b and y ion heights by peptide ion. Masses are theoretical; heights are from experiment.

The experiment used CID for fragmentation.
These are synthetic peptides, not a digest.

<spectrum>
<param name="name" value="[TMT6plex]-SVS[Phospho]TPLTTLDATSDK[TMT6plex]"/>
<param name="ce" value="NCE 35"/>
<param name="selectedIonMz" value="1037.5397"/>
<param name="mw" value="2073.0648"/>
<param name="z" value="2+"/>
<ms2>
<Peak mz="1757.877" intensity="2" ann="y14"/>
<Peak mz="1698.804" intensity="22" ann="b14"/>
<Peak mz="1658.809" intensity="6" ann="y13"/>
<Peak mz="1583.777" intensity="6" ann="b13"/>
<Peak mz="1496.745" intensity="1" ann="b12"/>
<Peak mz="1491.810" intensity="38" ann="y12"/>
<Peak mz="1395.697" intensity="2" ann="b11"/>
<Peak mz="1390.763" intensity="90" ann="y11"/>
<Peak mz="1324.660" intensity="29" ann="b10"/>
<Peak mz="1293.710" intensity="6" ann="y10"/>
<Peak mz="1209.633" intensity="8" ann="b9"/>
<Peak mz="1180.626" intensity="22" ann="y9"/>
<Peak mz="1096.549" intensity="3" ann="b8"/>
<Peak mz="1079.578" intensity="24" ann="y8"/>
<Peak mz="995.501" intensity="29" ann="b7"/>
<Peak mz="978.531" intensity="47" ann="y7"/>
<Peak mz="894.453" intensity="10" ann="b6"/>
<Peak mz="879.442" intensity="8" ann="y14 2+"/>
<Peak mz="865.446" intensity="31" ann="y6"/>
<Peak mz="829.908" intensity="5" ann="y13 2+"/>
<Peak mz="781.369" intensity="4" ann="b5"/>
<Peak mz="750.419" intensity="100" ann="y5"/>
<Peak mz="746.409" intensity="3" ann="y12 2+"/>
<Peak mz="695.885" intensity="1" ann="y11 2+"/>
<Peak mz="684.317" intensity="9" ann="b4"/>
<Peak mz="679.382" intensity="12" ann="y4"/>
<Peak mz="647.359" intensity="2" ann="y10 2+"/>
<Peak mz="590.817" intensity="2" ann="y9 2+"/>
<Peak mz="583.269" intensity="2" ann="b3"/>
<Peak mz="578.335" intensity="11" ann="y3"/>
<Peak mz="540.293" intensity="3" ann="y8 2+"/>
<Peak mz="491.303" intensity="7" ann="y2"/>
<Peak mz="489.769" intensity="3" ann="y7 2+"/>
<Peak mz="416.271" intensity="17" ann="b2"/>
<Peak mz="376.276" intensity="67" ann="y1"/>
<Peak mz="317.202" intensity="7" ann="b1"/>
</ms2>
</spectrum>

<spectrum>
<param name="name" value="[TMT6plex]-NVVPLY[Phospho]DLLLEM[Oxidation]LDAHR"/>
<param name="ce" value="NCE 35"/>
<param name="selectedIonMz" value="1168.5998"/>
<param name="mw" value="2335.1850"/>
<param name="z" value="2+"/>
<ms2>
<Peak mz="1992.986" intensity="3" ann="y16"/>
<Peak mz="1953.985" intensity="14" ann="b14"/>
<Peak mz="1893.918" intensity="15" ann="y15"/>
<Peak mz="1838.958" intensity="3" ann="b13"/>
<Peak mz="1794.850" intensity="56" ann="y14"/>
<Peak mz="1725.874" intensity="2" ann="b12"/>
<Peak mz="1697.797" intensity="13" ann="y13"/>
<Peak mz="1584.713" intensity="3" ann="y12"/>
<Peak mz="1578.838" intensity="14" ann="b11"/>
<Peak mz="1449.796" intensity="15" ann="b10"/>
<Peak mz="1341.683" intensity="5" ann="y11"/>
<Peak mz="1336.712" intensity="18" ann="b9"/>
<Peak mz="1226.656" intensity="24" ann="y10"/>
<Peak mz="1223.627" intensity="8" ann="b8"/>
<Peak mz="1113.572" intensity="13" ann="y9"/>
<Peak mz="1110.543" intensity="100" ann="b7"/>
<Peak mz="1081.544" intensity="6" ann="b16 2+"/>
<Peak mz="1000.488" intensity="18" ann="y8"/>
<Peak mz="996.997" intensity="5" ann="y16 2+"/>
<Peak mz="995.516" intensity="6" ann="b6"/>
<Peak mz="947.463" intensity="4" ann="y15 2+"/>
<Peak mz="897.928" intensity="4" ann="y14 2+"/>
<Peak mz="887.404" intensity="14" ann="y7"/>
<Peak mz="758.361" intensity="10" ann="y6"/>
<Peak mz="752.487" intensity="4" ann="b5"/>
<Peak mz="639.403" intensity="2" ann="b4"/>
<Peak mz="611.326" intensity="5" ann="y5"/>
<Peak mz="542.350" intensity="79" ann="b3"/>
<Peak mz="498.242" intensity="4" ann="y4"/>
<Peak mz="443.282" intensity="38" ann="b2"/>
<Peak mz="383.215" intensity="16" ann="y3"/>
<Peak mz="344.213" intensity="10" ann="b1"/>
</ms2>
</spectrum>

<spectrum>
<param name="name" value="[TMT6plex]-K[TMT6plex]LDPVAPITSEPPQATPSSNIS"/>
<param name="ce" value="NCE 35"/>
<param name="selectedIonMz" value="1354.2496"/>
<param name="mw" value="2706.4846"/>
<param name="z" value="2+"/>
<ms2>
<Peak mz="1932.121" intensity="4" ann="b14"/>
<Peak mz="1892.960" intensity="14" ann="y19"/>
<Peak mz="1707.009" intensity="4" ann="b12"/>
<Peak mz="1696.839" intensity="5" ann="y17"/>
<Peak mz="1625.802" intensity="11" ann="y16"/>
<Peak mz="1609.957" intensity="99" ann="b11"/>
<Peak mz="1480.914" intensity="7" ann="b10"/>
<Peak mz="1415.665" intensity="3" ann="y14"/>
<Peak mz="1393.882" intensity="6" ann="b9"/>
<Peak mz="1314.617" intensity="3" ann="y13"/>
<Peak mz="1301.728" intensity="9" ann="b21 2+"/>
<Peak mz="1292.834" intensity="20" ann="b8"/>
<Peak mz="1245.186" intensity="11" ann="b20 2+"/>
<Peak mz="1227.585" intensity="3" ann="y12"/>
<Peak mz="1188.165" intensity="3" ann="b19 2+"/>
<Peak mz="1179.750" intensity="2" ann="b7"/>
<Peak mz="1144.649" intensity="2" ann="b18 2+"/>
<Peak mz="1098.543" intensity="100" ann="y11"/>
<Peak mz="1082.697" intensity="40" ann="b6"/>
<Peak mz="1052.606" intensity="13" ann="b16 2+"/>
<Peak mz="1011.660" intensity="20" ann="b5"/>
<Peak mz="1002.083" intensity="6" ann="b15 2+"/>
<Peak mz="1001.490" intensity="4" ann="y10"/>
<Peak mz="966.564" intensity="4" ann="b14 2+"/>
<Peak mz="904.437" intensity="1" ann="y9"/>
<Peak mz="854.008" intensity="2" ann="b12 2+"/>
<Peak mz="815.539" intensity="92" ann="b3"/>
<Peak mz="805.482" intensity="3" ann="b11 2+"/>
<Peak mz="776.378" intensity="1" ann="y8"/>
<Peak mz="705.341" intensity="5" ann="y7"/>
<Peak mz="700.512" intensity="5" ann="b2"/>
<Peak mz="604.294" intensity="10" ann="y6"/>
<Peak mz="587.428" intensity="7" ann="b1"/>
</ms2>
</spectrum>

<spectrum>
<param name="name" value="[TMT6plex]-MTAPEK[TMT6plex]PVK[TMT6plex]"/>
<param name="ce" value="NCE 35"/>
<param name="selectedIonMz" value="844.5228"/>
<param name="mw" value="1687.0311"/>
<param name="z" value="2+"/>
<ms2>
<Peak mz="1327.835" intensity="25" ann="y8"/>
<Peak mz="1312.770" intensity="17" ann="b8"/>
<Peak mz="1226.787" intensity="30" ann="y7"/>
<Peak mz="1213.702" intensity="3" ann="b7"/>
<Peak mz="1155.750" intensity="100" ann="y6"/>
<Peak mz="1116.649" intensity="40" ann="b6"/>
<Peak mz="1058.697" intensity="5" ann="y5"/>
<Peak mz="929.655" intensity="37" ann="y4"/>
<Peak mz="759.391" intensity="30" ann="b5"/>
<Peak mz="664.421" intensity="17" ann="y8 2+"/>
<Peak mz="656.889" intensity="29" ann="b8 2+"/>
<Peak mz="630.348" intensity="1" ann="b4"/>
<Peak mz="613.897" intensity="17" ann="y7 2+"/>
<Peak mz="607.354" intensity="3" ann="b7 2+"/>
<Peak mz="578.379" intensity="41" ann="y6 2+"/>
<Peak mz="572.397" intensity="59" ann="y3"/>
<Peak mz="558.828" intensity="11" ann="b6 2+"/>
<Peak mz="533.295" intensity="46" ann="b3"/>
<Peak mz="529.852" intensity="1" ann="y5 2+"/>
<Peak mz="475.344" intensity="2" ann="y2"/>
<Peak mz="465.331" intensity="20" ann="y4 2+"/>
<Peak mz="462.258" intensity="37" ann="b2"/>
<Peak mz="376.276" intensity="28" ann="y1"/>
<Peak mz="361.211" intensity="21" ann="b1"/>
</ms2>
</spectrum>

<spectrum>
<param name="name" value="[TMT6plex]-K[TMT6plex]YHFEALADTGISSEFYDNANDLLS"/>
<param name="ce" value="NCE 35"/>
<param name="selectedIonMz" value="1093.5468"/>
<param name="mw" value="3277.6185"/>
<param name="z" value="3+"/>
<ms2>
<Peak mz="1745.786" intensity="6" ann="y16"/>
<Peak mz="1533.847" intensity="6" ann="b9"/>
<Peak mz="1530.753" intensity="12" ann="b23 2+"/>
<Peak mz="1474.633" intensity="24" ann="y13"/>
<Peak mz="1474.211" intensity="12" ann="b22 2+"/>
<Peak mz="1418.820" intensity="3" ann="b8"/>
<Peak mz="1416.698" intensity="18" ann="b21 2+"/>
<Peak mz="1387.601" intensity="3" ann="y12"/>
<Peak mz="1359.676" intensity="38" ann="b20 2+"/>
<Peak mz="1347.782" intensity="3" ann="b7"/>
<Peak mz="1346.606" intensity="3" ann="y24 2+"/>
<Peak mz="1324.158" intensity="26" ann="b19 2+"/>
<Peak mz="1300.569" intensity="6" ann="y11"/>
<Peak mz="1267.136" intensity="100" ann="b18 2+"/>
<Peak mz="1265.074" intensity="3" ann="y23 2+"/>
<Peak mz="1209.623" intensity="79" ann="b17 2+"/>
<Peak mz="1171.527" intensity="3" ann="y10"/>
<Peak mz="1163.661" intensity="3" ann="b5"/>
<Peak mz="1128.091" intensity="74" ann="b16 2+"/>
<Peak mz="1054.557" intensity="74" ann="b15 2+"/>
<Peak mz="1034.619" intensity="6" ann="b4"/>
<Peak mz="1024.458" intensity="9" ann="y9"/>
<Peak mz="990.036" intensity="15" ann="b14 2+"/>
<Peak mz="946.520" intensity="24" ann="b13 2+"/>
<Peak mz="903.004" intensity="74" ann="b12 2+"/>
<Peak mz="887.550" intensity="9" ann="b3"/>
<Peak mz="861.395" intensity="9" ann="y8"/>
<Peak mz="846.461" intensity="59" ann="b11 2+"/>
<Peak mz="817.951" intensity="18" ann="b10 2+"/>
<Peak mz="767.427" intensity="100" ann="b9 2+"/>
<Peak mz="746.368" intensity="12" ann="y7"/>
<Peak mz="709.913" intensity="29" ann="b8 2+"/>
<Peak mz="674.395" intensity="35" ann="b7 2+"/>
<Peak mz="632.325" intensity="3" ann="y6"/>
<Peak mz="617.853" intensity="15" ann="b6 2+"/>
<Peak mz="587.428" intensity="3" ann="b1"/>
<Peak mz="582.334" intensity="18" ann="b5 2+"/>
<Peak mz="517.813" intensity="6" ann="b4 2+"/>
<Peak mz="444.279" intensity="12" ann="b3 2+"/>
</ms2>
</spectrum>

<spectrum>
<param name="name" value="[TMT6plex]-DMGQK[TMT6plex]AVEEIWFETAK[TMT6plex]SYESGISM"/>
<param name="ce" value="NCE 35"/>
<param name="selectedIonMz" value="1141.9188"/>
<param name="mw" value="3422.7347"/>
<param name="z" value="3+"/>
<ms2>
<Peak mz="1977.983" intensity="2" ann="y15"/>
<Peak mz="1864.899" intensity="11" ann="y14"/>
<Peak mz="1745.930" intensity="4" ann="b11"/>
<Peak mz="1678.820" intensity="12" ann="y13"/>
<Peak mz="1594.333" intensity="9" ann="b22 2+"/>
<Peak mz="1559.850" intensity="11" ann="b10"/>
<Peak mz="1540.280" intensity="12" ann="y23 2+"/>
<Peak mz="1537.791" intensity="14" ann="b21 2+"/>
<Peak mz="1531.751" intensity="18" ann="y12"/>
<Peak mz="1509.280" intensity="7" ann="b20 2+"/>
<Peak mz="1474.759" intensity="4" ann="y22 2+"/>
<Peak mz="1465.764" intensity="35" ann="b19 2+"/>
<Peak mz="1446.766" intensity="5" ann="b9"/>
<Peak mz="1402.708" intensity="26" ann="y11"/>
<Peak mz="1401.243" intensity="21" ann="b18 2+"/>
<Peak mz="1382.219" intensity="4" ann="y20 2+"/>
<Peak mz="1319.711" intensity="25" ann="b17 2+"/>
<Peak mz="1317.724" intensity="5" ann="b8"/>
<Peak mz="1301.661" intensity="14" ann="y10"/>
<Peak mz="1276.195" intensity="89" ann="b16 2+"/>
<Peak mz="1230.624" intensity="21" ann="y9"/>
<Peak mz="1188.681" intensity="4" ann="b7"/>
<Peak mz="1097.566" intensity="16" ann="b15 2+"/>
<Peak mz="1089.613" intensity="7" ann="b6"/>
<Peak mz="1062.048" intensity="30" ann="b14 2+"/>
<Peak mz="1054.016" intensity="100" ann="y16 2+"/>
<Peak mz="1018.576" intensity="7" ann="b5"/>
<Peak mz="1011.524" intensity="70" ann="b13 2+"/>
<Peak mz="947.003" intensity="39" ann="b12 2+"/>
<Peak mz="932.953" intensity="5" ann="y14 2+"/>
<Peak mz="873.366" intensity="60" ann="y8"/>
<Peak mz="786.334" intensity="2" ann="y7"/>
<Peak mz="780.429" intensity="89" ann="b10 2+"/>
<Peak mz="766.379" intensity="11" ann="y12 2+"/>
<Peak mz="723.887" intensity="75" ann="b9 2+"/>
<Peak mz="701.858" intensity="2" ann="y11 2+"/>
<Peak mz="661.318" intensity="2" ann="b4"/>
<Peak mz="659.365" intensity="32" ann="b8 2+"/>
<Peak mz="594.844" intensity="18" ann="b7 2+"/>
<Peak mz="545.310" intensity="9" ann="b6 2+"/>
<Peak mz="509.791" intensity="2" ann="b5 2+"/>
<Peak mz="494.228" intensity="2" ann="y5"/>
<Peak mz="476.238" intensity="4" ann="b2"/>
<Peak mz="345.197" intensity="4" ann="b1"/>
</ms2>
</spectrum>